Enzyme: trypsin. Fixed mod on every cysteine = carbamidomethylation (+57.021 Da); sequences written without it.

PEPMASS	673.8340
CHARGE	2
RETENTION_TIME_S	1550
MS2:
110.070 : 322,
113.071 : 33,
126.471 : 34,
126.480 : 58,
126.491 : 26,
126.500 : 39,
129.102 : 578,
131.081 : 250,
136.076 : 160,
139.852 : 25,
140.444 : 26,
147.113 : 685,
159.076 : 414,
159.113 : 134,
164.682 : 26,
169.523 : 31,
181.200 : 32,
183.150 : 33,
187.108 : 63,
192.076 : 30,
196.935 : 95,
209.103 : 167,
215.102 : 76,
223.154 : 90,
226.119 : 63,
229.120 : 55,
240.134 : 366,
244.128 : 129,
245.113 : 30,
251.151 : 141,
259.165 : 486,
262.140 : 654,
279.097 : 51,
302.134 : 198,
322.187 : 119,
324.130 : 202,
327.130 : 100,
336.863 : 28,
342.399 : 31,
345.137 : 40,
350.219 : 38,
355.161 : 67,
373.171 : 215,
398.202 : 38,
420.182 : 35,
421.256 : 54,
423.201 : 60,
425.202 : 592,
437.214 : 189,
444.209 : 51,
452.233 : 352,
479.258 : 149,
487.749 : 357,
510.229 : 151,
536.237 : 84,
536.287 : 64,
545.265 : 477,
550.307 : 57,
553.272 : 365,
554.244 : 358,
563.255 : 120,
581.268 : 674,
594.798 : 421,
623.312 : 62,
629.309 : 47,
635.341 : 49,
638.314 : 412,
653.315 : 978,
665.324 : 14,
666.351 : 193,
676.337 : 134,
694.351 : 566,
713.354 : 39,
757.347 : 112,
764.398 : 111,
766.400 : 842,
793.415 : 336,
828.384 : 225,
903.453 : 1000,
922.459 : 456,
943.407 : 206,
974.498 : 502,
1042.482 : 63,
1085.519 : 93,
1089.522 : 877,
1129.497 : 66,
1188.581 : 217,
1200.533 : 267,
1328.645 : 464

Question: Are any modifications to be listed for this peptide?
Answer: No.

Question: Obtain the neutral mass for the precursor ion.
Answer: 1345.653 Da, calculated as (m/z − 1.00728) × 2.

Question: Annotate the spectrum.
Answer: H immonium (110.07) | y1-H2O (129.10) | a2 (131.08) | Y immonium (136.08) | y1 (147.11) | b2 (159.08) | SV-CO internal (159.11) | SV internal (187.11) | AH internal (209.10) | VD internal (215.10) | HI-CO internal (223.15) | VE internal (229.12) | b3-H2O (240.13) | y2-H2O (244.13) | y2-NH3 (245.11) | HI internal (251.15) | y2 (262.14) | YD internal (279.10) | SVD internal (302.13) | AHI internal (322.19) | DAH internal (324.13) | HIV internal (350.22) | b4-H2O (355.16) | b4 (373.17) | AHIV internal (421.26) | VDAH internal (423.20) | y3 (425.20) | DAHI internal (437.21) | b5 (444.21) | y7 2+ (452.23) | HIVE internal (479.26) | y8 2+ (487.75) | y4-H2O (536.24) | y9 2+ (545.27) | a6 (553.27) | y4 (554.24) | b6-H2O (563.26) | b6 (581.27) | y10 2+ (594.80) | y11-H2O 2+ (629.31) | y11 2+ (638.31) | y5 (653.32) | prec-NH3 2+ (665.32) | b7-H2O (676.34) | b7 (694.35) | y6 (766.40) | b8 (793.42) | y7 (903.45) | b9 (922.46) | y8 (974.50) | b10 (1085.52) | y9 (1089.52) | y10 (1188.58)

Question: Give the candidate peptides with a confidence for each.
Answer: ASVDAHIVEYDK - almost certain

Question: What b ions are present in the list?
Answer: b2, b4, b5, b6, b7, b8, b9 and b10.